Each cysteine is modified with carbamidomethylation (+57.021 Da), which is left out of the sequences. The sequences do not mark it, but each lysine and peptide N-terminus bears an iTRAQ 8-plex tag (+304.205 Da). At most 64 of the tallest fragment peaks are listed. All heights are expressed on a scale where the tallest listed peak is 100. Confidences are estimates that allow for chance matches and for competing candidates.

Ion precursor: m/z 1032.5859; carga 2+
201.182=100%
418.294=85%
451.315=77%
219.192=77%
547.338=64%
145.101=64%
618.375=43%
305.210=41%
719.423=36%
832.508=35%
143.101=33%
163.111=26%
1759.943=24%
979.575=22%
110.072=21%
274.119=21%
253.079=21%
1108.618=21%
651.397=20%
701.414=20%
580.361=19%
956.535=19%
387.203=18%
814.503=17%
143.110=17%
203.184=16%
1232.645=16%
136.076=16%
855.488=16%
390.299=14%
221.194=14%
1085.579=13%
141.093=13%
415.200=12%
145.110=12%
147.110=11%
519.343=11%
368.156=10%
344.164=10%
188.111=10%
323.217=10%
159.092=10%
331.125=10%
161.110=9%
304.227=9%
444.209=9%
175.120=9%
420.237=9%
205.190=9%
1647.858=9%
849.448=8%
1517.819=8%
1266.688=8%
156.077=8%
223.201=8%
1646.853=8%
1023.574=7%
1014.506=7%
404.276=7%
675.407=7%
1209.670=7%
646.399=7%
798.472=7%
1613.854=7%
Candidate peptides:
1. LEATLFETGFAEK	strong, 90%
Elemental formula: C81[13C]14H150N20[15N]2O28; Precursor error: +8.3 ppm; Cleavages seen: 12 of 12; From protein: Putative fatty aldehyde dehydrogenase-like (C7M84_006537, A0A423TET4); Position in protein: 57-69; Protein's organism: Penaeus vannamei; Neutral mass: 2063.157 Da; Residues the ladder does not order: none
Ion assignments: 390.30: a1, 418.29: b1, 451.32: y1, 519.34: a2, 547.34: b2, 580.36: y2, 618.38: b3, 651.40: y3, 701.41: b4-H2O, 719.42: b4, 798.47: y4, 814.50: b5-H2O, 832.51: b5, 855.49: y5, 956.54: y6, 979.58: b6, 1023.57: prec-H2O++, 1085.58: y7, 1108.62: b7, 1209.67: b8, 1232.65: y8, 1266.69: b9, 1517.82: y11, 1646.85: y12, 1647.86: y12 iso1

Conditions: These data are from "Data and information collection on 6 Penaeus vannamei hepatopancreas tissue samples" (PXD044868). Material from Penaeus vannamei was analysed. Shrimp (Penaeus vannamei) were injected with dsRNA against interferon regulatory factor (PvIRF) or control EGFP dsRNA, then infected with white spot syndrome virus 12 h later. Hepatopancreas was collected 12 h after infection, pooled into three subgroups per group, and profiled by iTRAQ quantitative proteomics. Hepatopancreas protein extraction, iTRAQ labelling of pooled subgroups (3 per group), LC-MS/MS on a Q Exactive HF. Digestion: trypsin. Instrument used: Q Exactive HF.